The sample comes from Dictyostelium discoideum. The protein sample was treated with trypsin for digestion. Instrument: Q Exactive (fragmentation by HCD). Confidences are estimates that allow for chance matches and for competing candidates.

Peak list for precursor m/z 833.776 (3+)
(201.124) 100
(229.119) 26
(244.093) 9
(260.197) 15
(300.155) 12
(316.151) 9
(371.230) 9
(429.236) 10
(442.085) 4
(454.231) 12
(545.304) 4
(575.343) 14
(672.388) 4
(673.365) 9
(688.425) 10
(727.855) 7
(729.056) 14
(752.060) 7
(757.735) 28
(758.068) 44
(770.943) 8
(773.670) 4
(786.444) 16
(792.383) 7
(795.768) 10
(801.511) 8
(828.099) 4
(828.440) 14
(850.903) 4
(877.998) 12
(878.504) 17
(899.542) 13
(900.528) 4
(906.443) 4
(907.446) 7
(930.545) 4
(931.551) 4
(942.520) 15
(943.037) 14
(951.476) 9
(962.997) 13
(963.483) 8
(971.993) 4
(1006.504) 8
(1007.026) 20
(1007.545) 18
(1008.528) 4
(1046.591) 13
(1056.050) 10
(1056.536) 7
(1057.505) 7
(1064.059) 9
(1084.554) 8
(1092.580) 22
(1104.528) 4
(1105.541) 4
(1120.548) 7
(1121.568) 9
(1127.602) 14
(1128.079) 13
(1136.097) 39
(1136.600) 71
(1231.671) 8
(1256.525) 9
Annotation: y2 (260.197) | y4 (575.343) | y5 (688.425) | y6 (801.511) | y7 (930.545) | y14++ (877.998) | y15++ (942.520) | y17++ (1064.059) | y18++ (1092.580) | y19++ (1136.097) | y19+++ (757.735) | b2 (229.119) | b3 (316.151) | b16++ (906.443) | b17++ (962.997) | b18++ (1056.050) | b19++ (1120.548) | y3-H2O (371.230) | y19-NH3++ (1127.602) | a2 (201.124) | precursor-NH3+++ (828.099) | internal NE (244.093) | internal LK(cm)E (429.236) | internal PENL (454.231) | y19+++ isotope (758.068) | y14++ isotope (878.504) | y7 isotope (931.551) | y19++ isotope (1136.600)
Peptide matches:
  DLSGNEESKRPENLEILK(cm)EIK | fair, 75%
Precursor neutral mass: 2498.306 Da